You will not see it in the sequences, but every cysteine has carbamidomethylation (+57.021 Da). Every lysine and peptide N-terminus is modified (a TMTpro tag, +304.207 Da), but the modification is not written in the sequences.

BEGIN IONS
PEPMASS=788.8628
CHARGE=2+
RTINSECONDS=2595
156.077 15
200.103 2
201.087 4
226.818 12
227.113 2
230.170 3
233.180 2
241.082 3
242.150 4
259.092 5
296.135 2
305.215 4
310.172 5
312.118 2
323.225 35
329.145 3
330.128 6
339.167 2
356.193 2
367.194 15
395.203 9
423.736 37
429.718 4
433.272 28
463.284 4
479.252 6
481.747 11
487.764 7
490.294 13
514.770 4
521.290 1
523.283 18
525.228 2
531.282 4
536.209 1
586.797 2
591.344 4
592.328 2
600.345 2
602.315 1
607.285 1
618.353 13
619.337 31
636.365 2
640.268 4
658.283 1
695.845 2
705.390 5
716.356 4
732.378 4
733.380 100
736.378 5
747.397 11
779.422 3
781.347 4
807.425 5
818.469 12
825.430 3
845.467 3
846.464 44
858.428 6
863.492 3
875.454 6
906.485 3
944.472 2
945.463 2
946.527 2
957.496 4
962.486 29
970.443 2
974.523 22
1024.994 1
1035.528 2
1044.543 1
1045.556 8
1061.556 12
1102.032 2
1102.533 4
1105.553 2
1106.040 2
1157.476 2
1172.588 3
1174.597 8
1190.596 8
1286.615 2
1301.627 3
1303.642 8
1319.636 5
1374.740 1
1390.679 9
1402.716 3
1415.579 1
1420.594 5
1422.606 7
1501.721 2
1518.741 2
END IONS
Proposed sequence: DFNDSSPDYGR
Confidence: 90%
Mods: only the fixed ones; Protein: BON domain-containing protein (Bd2250, Q6MKX6); Residues: 71-81; Protein's organism: Bdellovibrio bacteriovorus; Measured neutral mass: 1575.711 Da
Fragment assignments: 395.203 y3; 607.285 y5; 781.347 y7; 1157.476 y10; 970.443 b6; 305.215 cleaved tag

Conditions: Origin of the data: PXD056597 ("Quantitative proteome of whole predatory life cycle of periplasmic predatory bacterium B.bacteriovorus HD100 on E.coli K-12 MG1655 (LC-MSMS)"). In terms of species, the sample is from Bdellovibrio bacteriovorus HD100. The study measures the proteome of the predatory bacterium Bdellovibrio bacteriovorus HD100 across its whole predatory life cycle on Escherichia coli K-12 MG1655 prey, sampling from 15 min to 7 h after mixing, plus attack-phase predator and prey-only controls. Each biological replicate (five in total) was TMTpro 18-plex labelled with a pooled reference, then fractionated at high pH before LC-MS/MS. Sample conditions: strain: HD100 and K-12 MG1655; material: cell pellet; genotype: wild type; medium: Ca/HEPES buffer. Digestion enzyme: trypsin. The experiment used Orbitrap Fusion Lumos as its mass spectrometer.